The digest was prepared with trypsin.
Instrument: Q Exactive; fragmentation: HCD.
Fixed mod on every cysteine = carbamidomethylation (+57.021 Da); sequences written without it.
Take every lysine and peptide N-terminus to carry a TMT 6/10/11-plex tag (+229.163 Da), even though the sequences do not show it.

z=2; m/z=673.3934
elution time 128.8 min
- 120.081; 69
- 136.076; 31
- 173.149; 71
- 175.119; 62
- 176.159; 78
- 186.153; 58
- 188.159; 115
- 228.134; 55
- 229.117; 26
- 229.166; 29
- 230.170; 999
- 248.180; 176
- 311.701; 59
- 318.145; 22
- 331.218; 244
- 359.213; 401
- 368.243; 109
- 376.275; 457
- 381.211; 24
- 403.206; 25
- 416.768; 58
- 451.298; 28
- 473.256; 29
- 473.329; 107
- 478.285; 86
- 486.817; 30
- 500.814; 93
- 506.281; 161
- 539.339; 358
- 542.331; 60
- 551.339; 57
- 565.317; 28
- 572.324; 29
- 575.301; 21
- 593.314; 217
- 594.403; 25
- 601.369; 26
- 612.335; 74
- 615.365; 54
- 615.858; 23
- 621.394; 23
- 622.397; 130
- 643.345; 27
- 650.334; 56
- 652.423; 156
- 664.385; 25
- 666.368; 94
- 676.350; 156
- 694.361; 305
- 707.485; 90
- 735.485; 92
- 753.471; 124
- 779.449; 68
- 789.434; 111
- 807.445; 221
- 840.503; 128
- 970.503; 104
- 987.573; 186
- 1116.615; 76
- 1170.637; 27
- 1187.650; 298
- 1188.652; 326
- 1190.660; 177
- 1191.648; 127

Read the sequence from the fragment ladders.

The precursor has m/z 673.3934 and charge 2+, which gives a neutral mass of 1344.772 Da.

y series, C-terminal residue first, counted from water plus a proton (19.018):
y1 376.275: +357.257 = K(+229.16)
y2 539.339: +163.064 = Y
y3 652.423: +113.084 = L/I
y4 753.471: +101.048 = T
y5 840.503: +87.032 = S
y6 987.573: +147.070 = F
What is left from the last y ion to MH+: 358.21 = E with the terminal +229.16

Reading the b ions from the N-terminus, with a proton (1.007) as the start:
b1 359.213: +358.206 = E with the terminal +229.16
b2 506.281: +147.068 = F
b3 593.314: +87.033 = S
b4 694.361: +101.047 = T
b5 807.445: +113.084 = L/I
b6 970.503: +163.058 = Y
Last b -> MH+ - H2O (whole peptide): 357.27 = K(+229.16)

The matched peptide reads EFSTIYK and has a calculated mass of 1344.769 Da. The masses do not tell L from I, so that choice is not read from the ladders.

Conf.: confident
Annotation:
230.170  intact tag
376.275  y1
359.213  b1
539.339  y2
694.361  b4
331.218  a1
807.445  b5
593.314  b3
987.573  y6
506.281  b2
652.423  y3
676.350  b4-H2O
840.503  y5
753.471  y4
789.434  b5-H2O
970.503  b6
666.368  a4
478.285  a2
120.081  immonium F
779.449  a5
136.076  immonium Y
565.317  a3
664.385  precursor-H2O 2+
575.301  b3-H2O